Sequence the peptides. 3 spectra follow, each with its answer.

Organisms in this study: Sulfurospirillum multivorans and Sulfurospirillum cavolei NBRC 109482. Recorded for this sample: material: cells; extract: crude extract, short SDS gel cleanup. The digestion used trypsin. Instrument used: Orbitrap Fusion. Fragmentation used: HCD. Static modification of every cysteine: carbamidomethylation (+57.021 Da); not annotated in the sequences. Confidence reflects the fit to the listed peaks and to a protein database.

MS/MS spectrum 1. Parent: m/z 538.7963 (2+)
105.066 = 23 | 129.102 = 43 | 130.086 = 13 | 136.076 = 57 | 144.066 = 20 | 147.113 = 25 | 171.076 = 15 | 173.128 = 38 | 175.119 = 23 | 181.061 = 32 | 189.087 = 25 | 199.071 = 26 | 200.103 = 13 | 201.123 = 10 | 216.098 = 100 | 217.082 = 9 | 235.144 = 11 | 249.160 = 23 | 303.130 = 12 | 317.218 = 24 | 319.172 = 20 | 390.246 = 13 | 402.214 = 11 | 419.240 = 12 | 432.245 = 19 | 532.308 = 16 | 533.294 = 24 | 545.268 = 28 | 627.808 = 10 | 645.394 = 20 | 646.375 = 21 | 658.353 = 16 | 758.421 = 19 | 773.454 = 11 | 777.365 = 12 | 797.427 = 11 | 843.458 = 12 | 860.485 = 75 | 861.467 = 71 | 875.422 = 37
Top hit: SQSQLTNGLK with an M+1 precursor, 90%
Chemical formula: C44H78N14O17
Measured neutral mass: 1075.578 Da (M+1 peak)
Identified fragments: 147.113 y1, 317.218 y3, 532.308 y5, 645.394 y6, 773.454 y7, 860.485 y8, 216.098 b2, 303.130 b3, 129.102 y1-H2O, 130.086 y1-NH3, 843.458 y8-NH3, 199.071 b2-NH3
Another precursor seems to contribute: VYRIPEGSR [z=2] - 175.119 y1, 319.172 y3, 419.240 b3, 545.268 y5, 658.353 y6, 758.421 b6

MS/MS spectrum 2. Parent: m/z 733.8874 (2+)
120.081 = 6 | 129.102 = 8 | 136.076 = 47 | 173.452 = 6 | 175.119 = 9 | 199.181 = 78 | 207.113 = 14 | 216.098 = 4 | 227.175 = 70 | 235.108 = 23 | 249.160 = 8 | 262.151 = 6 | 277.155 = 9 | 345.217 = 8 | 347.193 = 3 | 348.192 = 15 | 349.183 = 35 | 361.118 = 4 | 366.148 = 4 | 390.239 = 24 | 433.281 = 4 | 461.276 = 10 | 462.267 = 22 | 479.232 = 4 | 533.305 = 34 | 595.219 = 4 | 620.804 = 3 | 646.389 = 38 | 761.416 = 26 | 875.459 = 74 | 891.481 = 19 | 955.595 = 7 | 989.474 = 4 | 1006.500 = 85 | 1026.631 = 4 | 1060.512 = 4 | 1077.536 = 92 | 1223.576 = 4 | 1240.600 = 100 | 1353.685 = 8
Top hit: ILYAMNDLAISSR, 99%
Chemical formula: C64H107N17O20S
Species: Sulfurospirillum multivorans
Measured neutral mass: 1465.760 Da
Identified fragments: 175.119 y1, 262.151 y2, 349.183 y3, 462.267 y4, 533.305 y5, 646.389 y6, 761.416 y7, 875.459 y8, 1006.500 y9, 1077.536 y10, 1240.600 y11, 620.804 y11++, 1353.685 y12, 227.175 b2, 390.239 b3, 461.276 b4, 989.474 y9-NH3, 1060.512 y10-NH3, 1223.576 y11-NH3, 199.181 a2, 433.281 a4, 207.113 internal-YA-CO, 235.108 internal-YA, 249.160 internal-LY-CO, 277.155 internal-LY, 348.192 internal-LYA, 361.118 internal-MND, 366.148 internal-YAM, 479.232 internal-LYAM, 136.076 Y immonium

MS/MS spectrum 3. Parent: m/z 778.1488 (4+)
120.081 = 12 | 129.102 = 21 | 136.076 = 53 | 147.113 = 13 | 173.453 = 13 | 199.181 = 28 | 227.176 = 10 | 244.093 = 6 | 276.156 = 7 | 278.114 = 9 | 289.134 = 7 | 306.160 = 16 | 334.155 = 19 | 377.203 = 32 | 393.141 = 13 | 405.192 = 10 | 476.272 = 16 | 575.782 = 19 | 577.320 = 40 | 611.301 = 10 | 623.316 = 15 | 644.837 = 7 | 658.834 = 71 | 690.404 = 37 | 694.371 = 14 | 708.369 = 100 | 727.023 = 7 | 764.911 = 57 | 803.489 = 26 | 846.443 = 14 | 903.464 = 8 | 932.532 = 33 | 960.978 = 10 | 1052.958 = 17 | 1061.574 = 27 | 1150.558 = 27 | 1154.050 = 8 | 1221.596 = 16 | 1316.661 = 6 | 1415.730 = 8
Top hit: FKEENDRVVGAAVIYNDQEELLTVTEK, 99%
Chemical formula: C136H217N35O48
Species: Sulfurospirillum multivorans
Measured neutral mass: 3108.566 Da
Identified fragments: 147.113 y1, 276.156 y2, 377.203 y3, 476.272 y4, 577.320 y5, 690.404 y6, 803.489 y7, 932.532 y8, 1061.574 y9, 623.316 b11++, 1316.661 b12, 658.834 b12++, 1415.730 b13, 708.369 b13++, 764.911 b14++, 846.443 b15++, 903.464 b16++, 960.978 b17++, 1154.050 b20++, 129.102 y1-H2O, 199.181 internal-LL-CO, 227.176 internal-LL, 244.093 internal-EN, 278.114 internal-YN, 393.141 internal-YND, 120.081 F immonium, 136.076 Y immonium